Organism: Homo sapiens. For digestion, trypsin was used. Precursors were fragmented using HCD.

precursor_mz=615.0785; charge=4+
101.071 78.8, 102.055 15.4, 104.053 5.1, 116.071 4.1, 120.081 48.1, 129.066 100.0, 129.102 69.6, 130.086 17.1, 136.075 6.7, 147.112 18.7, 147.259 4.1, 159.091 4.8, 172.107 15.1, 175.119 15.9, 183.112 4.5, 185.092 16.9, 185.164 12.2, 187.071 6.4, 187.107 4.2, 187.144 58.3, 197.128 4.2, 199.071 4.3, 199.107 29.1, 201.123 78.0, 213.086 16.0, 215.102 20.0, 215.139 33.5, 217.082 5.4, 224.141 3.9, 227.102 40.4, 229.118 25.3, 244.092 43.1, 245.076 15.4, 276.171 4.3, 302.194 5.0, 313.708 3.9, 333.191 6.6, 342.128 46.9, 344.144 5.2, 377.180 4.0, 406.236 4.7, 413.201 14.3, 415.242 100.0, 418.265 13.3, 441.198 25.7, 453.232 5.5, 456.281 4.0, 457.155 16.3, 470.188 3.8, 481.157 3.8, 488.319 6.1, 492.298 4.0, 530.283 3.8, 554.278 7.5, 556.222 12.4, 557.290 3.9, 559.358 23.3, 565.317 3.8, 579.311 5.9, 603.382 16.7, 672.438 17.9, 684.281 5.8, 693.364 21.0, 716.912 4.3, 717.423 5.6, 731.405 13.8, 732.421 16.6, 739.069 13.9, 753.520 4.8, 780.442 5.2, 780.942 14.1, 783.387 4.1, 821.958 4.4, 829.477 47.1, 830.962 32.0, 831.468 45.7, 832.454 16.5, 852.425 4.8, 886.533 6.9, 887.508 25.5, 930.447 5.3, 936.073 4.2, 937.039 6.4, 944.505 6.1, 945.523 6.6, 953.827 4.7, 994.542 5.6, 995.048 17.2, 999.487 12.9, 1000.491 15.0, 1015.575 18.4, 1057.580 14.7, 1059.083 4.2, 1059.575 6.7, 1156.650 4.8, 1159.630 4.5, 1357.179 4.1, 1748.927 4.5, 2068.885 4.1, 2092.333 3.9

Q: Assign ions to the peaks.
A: 147.112 y1 +K, 418.265 y4 +GTI, 603.382 y6 +GK, 302.194 y6(2+), 732.421 y7 +E, 829.477 y8 +P, 415.242 y8(2+), 944.505 y9 +D, 1057.580 y10 +L, 1156.650 y11 +V, 780.442 y15(2+), 830.962 y16(2+) +T, 887.508 y17(2+) +I, 937.039 y18(2+) +V, 1059.083 y20(2+) +ED, 129.066 b2 +GA, 244.092 b3 +D, 470.188 b5 +PE, 684.281 b7 +DV, 129.102 y1-H2O, 130.086 y1-NH3, 201.123 y4-NH3(2+), 406.236 y8-H2O(2+), 821.958 y16-H2O(2+), 101.071 a2, 185.092 internal DP-CO, 187.071 internal AD, 187.107 internal DV-CO, 187.144 internal IT-CO, 197.128 internal IT-H2O, 199.107 internal PE-CO, 213.086 internal DP, 215.102 internal DV, 215.139 internal IT, 217.082 internal ED-CO, 227.102 internal PE, 229.118 internal LD, 245.076 internal ED, 276.171 internal FK, 342.128 internal DPE, 344.144 internal EDV, 377.180 internal TGAF, 441.198 internal PEDV, 456.281 internal KVLD, 457.155 internal DPED, 488.319 internal FKVL, 554.278 internal PEDVI, 102.055 immonium E, 120.081 immonium F, 831.468 y16(2+) 13C

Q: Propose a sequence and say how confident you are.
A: GADPEDVITGAFKVLDPEGKGTIK (99%)

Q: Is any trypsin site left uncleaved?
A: Uncut after K13 and K20; total 2.

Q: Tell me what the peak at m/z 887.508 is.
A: The annotation at m/z 887.508 is y17(2+), which stands for the last 17 residues (ITGAFKVLDPEGKGTIK), charge 2+.